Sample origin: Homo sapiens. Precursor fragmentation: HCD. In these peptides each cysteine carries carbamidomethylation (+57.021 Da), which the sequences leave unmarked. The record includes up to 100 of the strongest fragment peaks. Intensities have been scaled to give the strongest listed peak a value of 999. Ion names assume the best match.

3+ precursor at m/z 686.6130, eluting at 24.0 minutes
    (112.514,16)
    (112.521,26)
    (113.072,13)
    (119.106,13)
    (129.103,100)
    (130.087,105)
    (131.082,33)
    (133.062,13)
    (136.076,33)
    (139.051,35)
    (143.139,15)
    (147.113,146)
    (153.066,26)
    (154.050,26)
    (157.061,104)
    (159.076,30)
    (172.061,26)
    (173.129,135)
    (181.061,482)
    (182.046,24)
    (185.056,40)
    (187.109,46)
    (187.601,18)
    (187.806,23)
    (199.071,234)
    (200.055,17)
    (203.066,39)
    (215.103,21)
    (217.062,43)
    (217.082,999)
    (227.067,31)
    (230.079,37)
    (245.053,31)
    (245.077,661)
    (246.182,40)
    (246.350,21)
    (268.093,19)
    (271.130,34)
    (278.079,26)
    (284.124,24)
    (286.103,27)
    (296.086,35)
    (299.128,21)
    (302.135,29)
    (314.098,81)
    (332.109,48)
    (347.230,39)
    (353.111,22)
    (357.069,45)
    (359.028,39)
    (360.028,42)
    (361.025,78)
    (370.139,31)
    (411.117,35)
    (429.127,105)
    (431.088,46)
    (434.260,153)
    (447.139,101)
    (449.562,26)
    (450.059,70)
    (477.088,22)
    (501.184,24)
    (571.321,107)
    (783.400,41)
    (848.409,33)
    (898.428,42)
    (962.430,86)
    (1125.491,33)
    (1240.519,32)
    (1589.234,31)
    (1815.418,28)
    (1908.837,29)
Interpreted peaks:
m/z 129.10: y1-H2O
m/z 130.09: y1-NH3
m/z 131.08: GT-CO internal
m/z 136.08: immonium Y
m/z 147.11: y1
m/z 159.08: GT internal
m/z 185.06: SD-H2O internal
m/z 187.11: DV-CO internal
m/z 203.07: SD internal
m/z 215.10: DV internal
m/z 217.08: a2
m/z 227.07: b2-H2O
m/z 230.08: ND internal
m/z 245.08: b2
m/z 246.18: y2
m/z 284.12: SDV-H2O internal
m/z 302.14: SDV internal
m/z 314.10: b3-H2O
m/z 332.11: b3
m/z 347.23: y3
m/z 429.13: b4-H2O
m/z 434.26: y4
m/z 447.14: b4
m/z 571.32: y5
m/z 783.40: y7-CH4SO
m/z 898.43: y8-CH4SO
m/z 962.43: y8
m/z 1125.49: y9
m/z 1240.52: y10
Best candidate: DESDVGTNDYDM[Oxidation]EHSTVK (confident, 99%)
Precursor mass error: +0.2 ppm; Bonds covered: 11 of 17; Protein match: Zinc finger and BTB domain-containing protein 18 (ZBTB18, Q99592); Observed mass: 2056.817 Da; Order not fixed by the main ion series: D1-E2, V5-N8, D11-E13